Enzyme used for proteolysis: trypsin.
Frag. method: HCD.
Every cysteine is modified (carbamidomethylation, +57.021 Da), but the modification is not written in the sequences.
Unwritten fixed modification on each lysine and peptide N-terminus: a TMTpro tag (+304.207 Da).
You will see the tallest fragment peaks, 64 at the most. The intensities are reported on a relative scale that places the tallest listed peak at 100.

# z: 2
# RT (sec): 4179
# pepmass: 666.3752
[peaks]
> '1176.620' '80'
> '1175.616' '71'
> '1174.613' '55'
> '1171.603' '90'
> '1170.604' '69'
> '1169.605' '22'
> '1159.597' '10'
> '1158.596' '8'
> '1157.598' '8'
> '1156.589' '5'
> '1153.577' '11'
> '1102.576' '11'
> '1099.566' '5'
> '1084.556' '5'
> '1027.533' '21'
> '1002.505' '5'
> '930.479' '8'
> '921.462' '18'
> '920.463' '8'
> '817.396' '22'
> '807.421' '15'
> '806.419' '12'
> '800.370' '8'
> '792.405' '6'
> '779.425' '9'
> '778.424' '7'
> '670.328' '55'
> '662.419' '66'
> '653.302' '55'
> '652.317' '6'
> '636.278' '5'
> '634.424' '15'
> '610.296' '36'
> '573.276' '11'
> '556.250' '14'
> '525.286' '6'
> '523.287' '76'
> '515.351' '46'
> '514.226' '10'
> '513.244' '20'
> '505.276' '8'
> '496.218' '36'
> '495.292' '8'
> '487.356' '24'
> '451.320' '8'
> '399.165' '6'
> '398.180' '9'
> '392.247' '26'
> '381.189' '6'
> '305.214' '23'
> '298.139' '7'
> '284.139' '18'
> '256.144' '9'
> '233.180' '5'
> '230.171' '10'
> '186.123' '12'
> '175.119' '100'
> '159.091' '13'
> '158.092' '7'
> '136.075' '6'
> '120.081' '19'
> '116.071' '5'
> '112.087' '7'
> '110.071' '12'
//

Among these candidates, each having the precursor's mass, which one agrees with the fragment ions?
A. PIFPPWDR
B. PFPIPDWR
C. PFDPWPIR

Best fit: A
Number of matched b and y ions: 7 for A, 3 for B and 2 for C.

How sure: 0.99
Identified fragments:
immonium R-NH3: 112.087
immonium F: 120.081
y1-NH3: 158.092
immonium W: 159.091
y1: 175.119
cleaved tag: 305.214
PPW internal: 381.189
PWD internal: 399.165
a2: 487.356
PPWD internal: 496.218
b2: 515.351
y4-NH3: 556.250
y4: 573.276
a3: 634.424
y5-H2O: 652.317
y5-NH3: 653.302
b3: 662.419
y5: 670.328
y6-NH3: 800.370
y6: 817.396
y7: 930.479